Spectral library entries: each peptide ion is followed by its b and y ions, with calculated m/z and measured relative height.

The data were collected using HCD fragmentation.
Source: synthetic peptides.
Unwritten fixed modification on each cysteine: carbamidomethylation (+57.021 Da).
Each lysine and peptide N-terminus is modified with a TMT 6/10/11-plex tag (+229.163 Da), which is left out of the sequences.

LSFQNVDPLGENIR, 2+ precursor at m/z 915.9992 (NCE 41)
175.12 23 y1
288.20 5 y2
343.25 25 b1
402.25 11 y3
430.29 24 b2
577.35 11 b3
588.31 5 y5
701.39 2 y6
705.41 13 b4
798.45 100 y7
819.46 15 b5
913.47 1 y8
918.52 4 b6
1033.55 14 b7
1126.59 1 y10
1488.74 1 y13

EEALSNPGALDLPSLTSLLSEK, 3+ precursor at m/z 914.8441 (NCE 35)
376.28 40 y1
488.26 6 b2
505.32 24 y2
559.29 16 b3
592.35 60 y3
652.39 7 y10 2+
672.38 28 b4
705.43 45 y4
708.93 2 y11 2+
759.41 27 b5
818.52 14 y5
873.45 100 b6
905.55 23 y6
1006.60 28 y7
1027.53 7 b8
1098.56 20 b9
1119.68 7 y8
1206.71 9 y9
1211.65 7 b10
1303.77 66 y10
1326.67 35 b11
1416.85 5 y11
1439.76 32 b12
1531.88 4 y12

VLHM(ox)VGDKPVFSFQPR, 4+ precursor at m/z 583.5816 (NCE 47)
175.12 6 y1
272.17 10 y2
290.19 46 b3 2+
329.24 58 b1
363.71 8 b4 2+
400.23 3 y3
442.32 100 b2
452.27 1 b8 3+
547.30 4 y4
579.38 20 b3
634.33 8 y5
667.89 14 y9 2+
726.42 2 b4
753.92 5 y11 2+
781.40 9 y6
803.45 2 y12 2+
880.47 3 y7
977.52 10 y8

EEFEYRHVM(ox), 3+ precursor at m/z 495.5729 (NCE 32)
166.05 31 y1
265.12 9 y2
359.21 8 b1
361.18 9 y5 2+
402.18 3 y3
488.26 39 b2
499.23 2 y7 2+
542.27 75 b6 2+
558.28 5 y4
610.80 100 b7 2+
635.32 25 b3
660.33 26 b8 2+
721.35 9 y5
764.37 33 b4
850.39 4 y6
927.43 6 b5
997.46 1 y7
1083.53 6 b6

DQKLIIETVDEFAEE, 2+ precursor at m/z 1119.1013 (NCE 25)
277.10 2 y2
345.20 16 b1
495.21 5 y4
649.91 11 b7 2+
700.43 8 b8 2+
749.97 21 b9 2+
807.48 57 b10 2+
830.51 3 b3
872.00 61 b11 2+
943.60 5 b4
945.53 69 b12 2+
981.05 86 b13 2+
1045.57 100 b14 2+
1056.68 8 b5
1169.77 6 b6
1298.81 5 b7

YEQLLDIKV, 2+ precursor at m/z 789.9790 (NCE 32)
393.23 28 b1
475.34 39 y2
522.28 33 b2
588.43 100 y3
650.33 31 b3
703.46 27 y4
731.44 64 b8 2+
763.42 31 b4
816.54 31 y5
876.50 27 b5
929.62 15 y6
991.53 92 b6
1057.68 17 y7
1104.61 20 b7
1186.72 16 y8